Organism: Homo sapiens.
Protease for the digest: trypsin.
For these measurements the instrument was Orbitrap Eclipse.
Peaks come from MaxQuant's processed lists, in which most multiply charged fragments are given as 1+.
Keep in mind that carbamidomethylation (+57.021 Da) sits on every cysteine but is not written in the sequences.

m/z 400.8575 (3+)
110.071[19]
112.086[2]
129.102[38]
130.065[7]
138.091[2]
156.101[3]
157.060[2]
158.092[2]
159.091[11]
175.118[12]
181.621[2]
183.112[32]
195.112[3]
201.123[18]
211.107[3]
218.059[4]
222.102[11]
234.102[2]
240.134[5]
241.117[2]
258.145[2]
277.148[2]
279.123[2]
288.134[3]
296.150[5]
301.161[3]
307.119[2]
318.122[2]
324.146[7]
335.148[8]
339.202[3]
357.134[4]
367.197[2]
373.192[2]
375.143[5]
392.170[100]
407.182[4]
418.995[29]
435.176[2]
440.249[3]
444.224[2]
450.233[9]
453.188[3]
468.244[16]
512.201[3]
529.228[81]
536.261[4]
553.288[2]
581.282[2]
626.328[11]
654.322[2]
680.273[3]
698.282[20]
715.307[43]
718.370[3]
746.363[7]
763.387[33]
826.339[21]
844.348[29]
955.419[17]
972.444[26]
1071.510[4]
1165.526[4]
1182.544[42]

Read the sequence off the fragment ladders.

The uncharged mass of the precursor at m/z 400.8575 (3+) is 1199.551 Da.

The y series is read from the C-terminus and starts from water plus a proton (19.018):
y1 175.118: +156.100 = R
y2 335.148: +160.030 = C(+57.02)
y3 392.170: +57.022 = G
y4 529.228: +137.058 = H
y5 715.307: +186.079 = W
y6 844.348: +129.041 = E
y7 972.444: +128.096 = K
y8 1071.510: +99.066 = V
Delta (MH+ - last y): 129.05 = E

With a calculated mass of 1199.551 Da, EVKEWHGCR is the matched peptide.

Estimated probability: 99%
Ion assignments: 175.118 (y1+), 335.148 (y2+), 392.170 (y3+), 529.228 (y4+), 715.307 (y5+), 844.348 (y6+), 972.444 (y7+), 1071.510 (y8+), 536.261 (y8++), 158.092 (y1-NH3+), 318.122 (y2-NH3+), 375.143 (y3-NH3+), 512.201 (y4-NH3+), 698.282 (y5-NH3+), 826.339 (y6-H2O+), 955.419 (y7-NH3+), 211.107 (b2-H2O+), 339.202 (b3-H2O+), 468.244 (b4-H2O+), 654.322 (b5-H2O+), 201.123 (a2+), 218.059 (int(GC)), 240.134 (int(KE-H2O)), 258.145 (int(KE)), 296.150 (int(WH-CO)), 324.146 (int(WH)), 435.176 (int(EWH-H2O)), 444.224 (int(KEW)), 453.188 (int(EWH)), 581.282 (int(KEWH)), 110.071 (immonium H), 112.086 (immonium R-NH3), 159.091 (immonium W)